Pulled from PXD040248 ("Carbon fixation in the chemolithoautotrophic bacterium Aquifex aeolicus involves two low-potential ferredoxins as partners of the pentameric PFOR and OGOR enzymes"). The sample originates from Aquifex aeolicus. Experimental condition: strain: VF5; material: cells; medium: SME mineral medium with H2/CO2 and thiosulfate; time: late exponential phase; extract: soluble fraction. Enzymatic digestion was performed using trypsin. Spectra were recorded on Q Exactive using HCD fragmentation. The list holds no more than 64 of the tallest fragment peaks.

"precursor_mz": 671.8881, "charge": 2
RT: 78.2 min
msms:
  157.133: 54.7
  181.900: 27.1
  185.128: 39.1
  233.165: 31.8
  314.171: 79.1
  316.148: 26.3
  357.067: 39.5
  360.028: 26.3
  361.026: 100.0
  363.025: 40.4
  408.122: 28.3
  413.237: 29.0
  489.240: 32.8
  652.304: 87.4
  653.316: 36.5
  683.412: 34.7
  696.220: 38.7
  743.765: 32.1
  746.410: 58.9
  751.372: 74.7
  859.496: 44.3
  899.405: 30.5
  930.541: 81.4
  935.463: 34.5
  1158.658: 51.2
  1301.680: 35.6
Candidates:
- ALEVALSNIEKR (prob. 90%)
Molecular formula: C58H103N17O19
Theoretical neutral mass: 1341.7616 Da
Matched intensity: 37%
Bond coverage: 5 of 11
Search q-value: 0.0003
Protein's organism: Aquifex aeolicus
Precursor neutral mass: 1341.762 Da
Fragment matches: 157.13 is a2 | 185.13 is b2 | 314.17 is b3 | 413.24 is b4 | 746.41 is y6 | 859.50 is y7 | 930.54 is y8 | 1158.66 is y10